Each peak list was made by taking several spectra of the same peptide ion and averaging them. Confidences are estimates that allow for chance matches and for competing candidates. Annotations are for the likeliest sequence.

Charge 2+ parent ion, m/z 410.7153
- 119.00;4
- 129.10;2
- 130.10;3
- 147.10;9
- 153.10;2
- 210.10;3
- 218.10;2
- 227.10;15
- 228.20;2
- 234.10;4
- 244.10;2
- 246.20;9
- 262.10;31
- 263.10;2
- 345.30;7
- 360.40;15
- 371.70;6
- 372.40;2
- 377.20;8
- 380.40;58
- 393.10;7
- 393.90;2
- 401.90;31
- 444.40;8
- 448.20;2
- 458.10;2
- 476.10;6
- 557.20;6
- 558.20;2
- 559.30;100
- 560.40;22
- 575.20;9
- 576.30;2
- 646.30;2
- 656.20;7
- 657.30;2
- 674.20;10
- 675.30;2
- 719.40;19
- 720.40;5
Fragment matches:
| m/z | ion |
|---|---|
| 559.30 | y5 |
| 262.10 | b2 |
| 401.90 | precursor-H2O^2+ |
| 560.40 | y5 isotope |
| 719.40 | y6 |
| 360.40 | y6^2+ |
| 674.20 | b6 |
| 147.10 | y1 |
| 246.20 | y2 |
| 575.20 | b5 |
| 377.20 | b3 |
| 444.40 | y4 |
| 656.20 | b6-H2O |
| 345.30 | y3 |
| 557.20 | b5-H2O |
| 476.10 | b4 |
| 720.40 | y6 isotope |
| 234.10 | a2 |
| 130.10 | y1-NH3 |
| 129.10 | y1-H2O |
| 675.30 | b6 isotope |
| 558.20 | b5-H2O isotope |
| 657.30 | b6-H2O isotope |
| 576.30 | b5 isotope |
| 244.10 | b2-H2O |
First choice: TC(+57.02)DVVVK
Match confidence: very strong, 99%
Theoretical neutral mass: 819.4160 Da; Backbone bonds with an ion: 6 of 6; Protein: Vitellogenin-2 (VTG2, P02845); Protein positions: 1524-1530; Taxon: Gallus gallus

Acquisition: The analysed material came from Gallus gallus. Fragmentation: CID. Fragments were measured at unit resolution, so match them within 0.5 m/z.